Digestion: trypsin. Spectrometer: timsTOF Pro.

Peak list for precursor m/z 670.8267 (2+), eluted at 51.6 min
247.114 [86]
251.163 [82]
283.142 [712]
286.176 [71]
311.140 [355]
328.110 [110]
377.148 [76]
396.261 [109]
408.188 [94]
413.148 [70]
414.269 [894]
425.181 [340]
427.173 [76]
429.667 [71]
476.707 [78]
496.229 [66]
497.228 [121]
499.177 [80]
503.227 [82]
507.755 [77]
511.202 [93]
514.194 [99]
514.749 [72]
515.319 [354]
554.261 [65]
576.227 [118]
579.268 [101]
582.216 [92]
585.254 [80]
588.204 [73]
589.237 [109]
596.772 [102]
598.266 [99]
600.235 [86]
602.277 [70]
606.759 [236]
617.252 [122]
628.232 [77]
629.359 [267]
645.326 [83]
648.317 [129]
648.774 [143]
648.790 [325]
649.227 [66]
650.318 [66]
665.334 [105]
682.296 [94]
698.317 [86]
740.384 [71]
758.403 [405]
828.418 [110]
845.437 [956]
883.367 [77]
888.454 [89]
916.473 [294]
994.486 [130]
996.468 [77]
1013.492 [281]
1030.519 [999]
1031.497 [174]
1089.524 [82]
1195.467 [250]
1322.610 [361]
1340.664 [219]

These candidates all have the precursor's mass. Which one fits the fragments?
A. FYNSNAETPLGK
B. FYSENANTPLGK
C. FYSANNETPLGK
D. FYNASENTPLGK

The answer is D, FYNASENTPLGK.

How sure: 99%
What each peak is: a2 (283.142), b2 (311.140), y4-H2O (396.261), y4 (414.269), b3 (425.181), y5 (515.319), y6 (629.359), y7-H2O (740.384), y7 (758.403), y8-NH3 (828.418), y8 (845.437), y9 (916.473), y10-NH3 (1013.492), y10 (1030.519)